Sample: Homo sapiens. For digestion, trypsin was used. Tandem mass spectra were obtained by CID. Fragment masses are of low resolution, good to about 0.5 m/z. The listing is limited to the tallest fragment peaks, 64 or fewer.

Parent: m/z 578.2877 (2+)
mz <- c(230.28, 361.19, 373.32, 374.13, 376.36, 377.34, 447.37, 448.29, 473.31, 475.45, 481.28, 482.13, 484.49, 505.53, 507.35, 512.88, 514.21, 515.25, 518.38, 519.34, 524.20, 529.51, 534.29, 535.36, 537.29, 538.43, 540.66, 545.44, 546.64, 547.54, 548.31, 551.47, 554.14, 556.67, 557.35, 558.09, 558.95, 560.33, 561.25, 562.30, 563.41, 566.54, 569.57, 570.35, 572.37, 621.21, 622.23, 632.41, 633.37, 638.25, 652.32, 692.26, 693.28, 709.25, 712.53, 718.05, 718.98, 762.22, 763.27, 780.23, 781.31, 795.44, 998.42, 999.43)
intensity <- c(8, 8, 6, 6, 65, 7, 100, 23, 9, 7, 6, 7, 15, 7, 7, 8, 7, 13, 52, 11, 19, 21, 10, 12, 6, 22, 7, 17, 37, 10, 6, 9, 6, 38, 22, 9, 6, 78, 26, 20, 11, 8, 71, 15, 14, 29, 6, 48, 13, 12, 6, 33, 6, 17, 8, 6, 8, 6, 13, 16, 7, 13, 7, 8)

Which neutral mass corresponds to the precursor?
Mass (neutral) 1154.561 Da, computed as (m/z − 1.00728) × 2.

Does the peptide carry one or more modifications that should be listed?
Yes, the peptide is modified: a TMT 6/10/11-plex tag on K9.

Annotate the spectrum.
376.36: y1+ +K(+229.16) | 447.37: y2+ +A | 518.38: y3+ +A | 632.41: y4+ +N | 795.44: y5+ +Y | 484.49: y7++ +GD | 512.88: y8++ +G | 361.19: b4+ | 524.20: b5+ +Y | 638.25: b6+ +N | 709.25: b7+ +A | 780.23: b8+ +A | 621.21: b6-NH3+ | 692.26: b7-NH3+ | 762.22: b8-H2O+ | 763.27: b8-NH3+ | 569.57: precursor-H2O++ | 377.34: y1+ isotope | 448.29: y2+ isotope | 519.34: y3+ isotope | 622.23: b6-NH3+ isotope | 633.37: y4+ isotope | 693.28: b7-NH3+ isotope | 781.31: b8+ isotope

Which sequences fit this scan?
MGGDYNAAK(+229.16)
ID confidence: 0.99